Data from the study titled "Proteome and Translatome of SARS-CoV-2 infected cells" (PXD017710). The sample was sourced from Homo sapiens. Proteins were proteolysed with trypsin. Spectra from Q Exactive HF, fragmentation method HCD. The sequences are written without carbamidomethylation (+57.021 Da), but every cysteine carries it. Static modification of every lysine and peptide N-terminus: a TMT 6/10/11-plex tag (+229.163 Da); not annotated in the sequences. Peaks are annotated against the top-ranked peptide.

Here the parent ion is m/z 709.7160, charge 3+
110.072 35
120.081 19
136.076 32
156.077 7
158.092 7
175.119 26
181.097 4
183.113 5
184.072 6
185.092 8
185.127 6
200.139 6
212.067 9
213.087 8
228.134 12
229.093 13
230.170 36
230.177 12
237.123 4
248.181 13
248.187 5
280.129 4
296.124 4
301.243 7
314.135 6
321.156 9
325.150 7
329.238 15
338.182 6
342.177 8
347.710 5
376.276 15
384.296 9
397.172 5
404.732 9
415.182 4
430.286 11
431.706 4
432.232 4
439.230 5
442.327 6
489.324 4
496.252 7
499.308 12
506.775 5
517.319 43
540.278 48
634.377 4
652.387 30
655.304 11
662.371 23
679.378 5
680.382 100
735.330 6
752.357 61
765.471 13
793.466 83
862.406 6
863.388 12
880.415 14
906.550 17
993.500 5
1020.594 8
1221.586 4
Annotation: y1 175.119, y2 338.182, y3 439.230, y4 540.278, y5 655.304, y6 752.357, y7 880.415, y8 993.500, y10 1221.586, b1 329.238, b2 430.286, b3 517.319, b4 680.382, b5 793.466, b6 906.550, b7 1020.594, y1-NH3 158.092, y2-NH3 321.156, y6-NH3 735.330, y7-H2O 862.406, y7-NH3 863.388, y7-H2O²⁺ 431.706, b3-H2O 499.308, b4-H2O 662.371, a1 301.243, a3 489.324, a4 652.387, a5 765.471, int(PD-CO) 185.092, int(IN-CO) 200.139, int(PD) 213.087, int(IN) 228.134, int(NN) 229.093, int(PDT-H2O) 296.124, int(PDT) 314.135, int(INN) 342.177, int(PDTT) 415.182, imm(Y) 136.076, cleaved tag 230.170
Potential peptides:
#1 VTSYIINNLQPDTTYR 99%
Modified residues: only the fixed ones
Precursor error: +2.4 ppm
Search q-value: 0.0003
Protein match: Fibronectin type-III domain-containing protein 3A (FNDC3A, Q9Y2H6)
Position in protein: 910-925
Organism: Homo sapiens
Precursor neutral mass: 2126.126 Da
Order not fixed by the main ion series: none